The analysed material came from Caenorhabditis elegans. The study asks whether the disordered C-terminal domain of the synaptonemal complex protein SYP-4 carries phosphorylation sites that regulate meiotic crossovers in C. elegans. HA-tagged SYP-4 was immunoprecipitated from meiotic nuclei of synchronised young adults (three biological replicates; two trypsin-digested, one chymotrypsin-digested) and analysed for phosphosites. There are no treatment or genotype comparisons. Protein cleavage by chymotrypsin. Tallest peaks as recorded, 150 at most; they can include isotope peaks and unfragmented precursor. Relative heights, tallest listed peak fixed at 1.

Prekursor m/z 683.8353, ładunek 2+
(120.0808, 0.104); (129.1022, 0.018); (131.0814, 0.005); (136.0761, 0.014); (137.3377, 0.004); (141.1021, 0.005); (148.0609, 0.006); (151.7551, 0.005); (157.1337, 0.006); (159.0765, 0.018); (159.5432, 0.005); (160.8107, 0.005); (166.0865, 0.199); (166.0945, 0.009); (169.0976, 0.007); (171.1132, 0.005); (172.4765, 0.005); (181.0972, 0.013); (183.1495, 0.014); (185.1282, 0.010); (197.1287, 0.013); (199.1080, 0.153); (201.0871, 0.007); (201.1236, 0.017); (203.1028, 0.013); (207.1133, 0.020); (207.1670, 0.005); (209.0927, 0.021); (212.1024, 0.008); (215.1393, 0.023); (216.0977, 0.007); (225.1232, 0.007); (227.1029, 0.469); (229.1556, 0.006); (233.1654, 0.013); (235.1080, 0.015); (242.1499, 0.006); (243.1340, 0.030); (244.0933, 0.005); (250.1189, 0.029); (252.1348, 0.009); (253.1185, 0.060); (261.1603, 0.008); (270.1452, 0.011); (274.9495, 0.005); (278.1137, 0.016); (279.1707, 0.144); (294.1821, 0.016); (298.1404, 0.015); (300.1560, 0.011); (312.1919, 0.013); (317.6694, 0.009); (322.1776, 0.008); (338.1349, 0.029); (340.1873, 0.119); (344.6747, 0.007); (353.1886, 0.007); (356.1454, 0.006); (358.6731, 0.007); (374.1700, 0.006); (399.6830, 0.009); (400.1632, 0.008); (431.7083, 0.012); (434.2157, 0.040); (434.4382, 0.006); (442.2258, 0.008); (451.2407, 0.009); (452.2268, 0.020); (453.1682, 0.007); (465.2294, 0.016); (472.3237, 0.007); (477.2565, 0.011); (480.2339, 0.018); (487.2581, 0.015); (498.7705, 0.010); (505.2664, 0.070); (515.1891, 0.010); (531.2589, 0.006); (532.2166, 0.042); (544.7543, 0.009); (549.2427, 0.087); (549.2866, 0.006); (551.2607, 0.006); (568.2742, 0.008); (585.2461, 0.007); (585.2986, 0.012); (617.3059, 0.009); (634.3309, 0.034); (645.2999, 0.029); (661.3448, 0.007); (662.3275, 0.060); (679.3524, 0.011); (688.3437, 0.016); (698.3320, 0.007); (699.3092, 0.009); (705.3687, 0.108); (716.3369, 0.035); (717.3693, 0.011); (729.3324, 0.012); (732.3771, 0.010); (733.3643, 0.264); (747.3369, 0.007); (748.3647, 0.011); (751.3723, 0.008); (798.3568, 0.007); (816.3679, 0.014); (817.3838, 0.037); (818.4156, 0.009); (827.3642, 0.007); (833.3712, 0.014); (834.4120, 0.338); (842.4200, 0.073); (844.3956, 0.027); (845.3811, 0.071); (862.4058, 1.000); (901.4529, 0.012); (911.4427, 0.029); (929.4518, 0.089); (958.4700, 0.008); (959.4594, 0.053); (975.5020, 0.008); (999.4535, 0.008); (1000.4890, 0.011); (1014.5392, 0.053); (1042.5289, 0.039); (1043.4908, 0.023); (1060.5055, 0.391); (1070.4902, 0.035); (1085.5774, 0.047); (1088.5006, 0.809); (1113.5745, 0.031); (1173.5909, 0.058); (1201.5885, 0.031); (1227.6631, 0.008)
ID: NYRDLAEPELF, secure
Formula: C62H91N15O20 | Monoisotopic mass: 1365.6565 Da | Mass error: -0.3 ppm | Backbone bonds with an ion: 9 of 10 | Organism: Caenorhabditis elegans | Neutral mass: 1365.656 Da | Order not fixed by the main ion series: N1-Y2
Peak identities: 166.0865 -> y1 | 279.1707 -> y2 | 505.2664 -> y4 | 278.1137 -> b2 | 434.2157 -> b3 | 549.2427 -> b4 | 662.3275 -> b5 | 733.3643 -> b6 | 862.4058 -> b7 | 431.7083 -> b7^2 | 959.4594 -> b8 | 480.2339 -> b8^2 | 1088.5006 -> b9 | 544.7543 -> b9^2 | 1201.5885 -> b10 | 261.1603 -> y2-18 | 487.2581 -> y4-18 | 532.2166 -> b4-17 | 645.2999 -> b5-17 | 716.3369 -> b6-17 | 358.6731 -> b6-17^2 | 844.3956 -> b7-18 | 845.3811 -> b7-17 | 1070.4902 -> b9-18 | 250.1189 -> a2 | 634.3309 -> a5 | 705.3687 -> a6 | 834.4120 -> a7 | 1060.5055 -> a9 | 1173.5909 -> a10 | 157.1337 -> int LA-28 | 185.1282 -> int LA | 199.1080 -> int EP-28 | 201.0871 -> int AE | 209.0927 -> int EP-18 | 215.1393 -> int EL-28 | 225.1232 -> int EL-18 | 227.1029 -> int EP | 243.1340 -> int EL | 298.1404 -> int AEP | 300.1560 -> int DLA | 322.1776 -> int PEL-18 | 338.1349 -> int EPE-18 | 340.1873 -> int PEL | 356.1454 -> int EPE | 120.0808 -> Imm-F | 136.0761 -> Imm-Y